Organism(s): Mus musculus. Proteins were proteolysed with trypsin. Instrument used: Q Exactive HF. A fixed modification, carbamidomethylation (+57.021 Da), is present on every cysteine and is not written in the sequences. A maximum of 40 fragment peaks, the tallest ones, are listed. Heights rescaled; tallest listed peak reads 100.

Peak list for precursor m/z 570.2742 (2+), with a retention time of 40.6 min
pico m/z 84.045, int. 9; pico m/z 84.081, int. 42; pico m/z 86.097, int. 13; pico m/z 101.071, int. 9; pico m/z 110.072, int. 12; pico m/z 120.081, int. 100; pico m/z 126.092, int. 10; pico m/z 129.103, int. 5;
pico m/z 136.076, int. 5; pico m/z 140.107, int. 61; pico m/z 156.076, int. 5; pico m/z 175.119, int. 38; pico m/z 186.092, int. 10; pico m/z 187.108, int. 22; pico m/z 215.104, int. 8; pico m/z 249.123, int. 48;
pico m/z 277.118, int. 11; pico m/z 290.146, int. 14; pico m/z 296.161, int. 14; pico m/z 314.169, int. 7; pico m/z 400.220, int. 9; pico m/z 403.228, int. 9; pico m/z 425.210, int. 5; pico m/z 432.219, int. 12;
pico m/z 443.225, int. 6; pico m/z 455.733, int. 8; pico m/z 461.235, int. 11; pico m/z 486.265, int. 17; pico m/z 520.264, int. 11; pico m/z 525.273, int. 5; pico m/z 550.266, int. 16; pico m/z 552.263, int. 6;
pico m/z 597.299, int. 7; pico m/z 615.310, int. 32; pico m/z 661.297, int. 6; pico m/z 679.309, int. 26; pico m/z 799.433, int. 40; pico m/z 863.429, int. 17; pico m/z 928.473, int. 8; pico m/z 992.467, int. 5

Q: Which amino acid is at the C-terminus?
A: Arginine [R].

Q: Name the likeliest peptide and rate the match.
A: FEK(+56.03)EM(+15.99)IDR
Assignment confidence: high, 90%

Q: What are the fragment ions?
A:
84.045  imm(E-H2O)
86.097  imm(L/I)
120.081  imm(F)
175.119  y1
249.123  a2
277.118  b2
290.146  y2
296.161  int. EK(+56.03)-H2O
314.169  int. EK(+56.03)
400.220  y6-CH4SO²⁺
403.228  y3
432.219  y6²⁺
443.225  b3-H2O
461.235  b3
486.265  y4-CH4SO
550.266  y4
615.310  y5-CH4SO
661.297  y5-H2O
679.309  y5
799.433  y6-CH4SO
863.429  y6
928.473  y7-CH4SO
992.467  y7

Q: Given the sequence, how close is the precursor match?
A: theoretical_mz=570.2737; error=+0.9 ppm.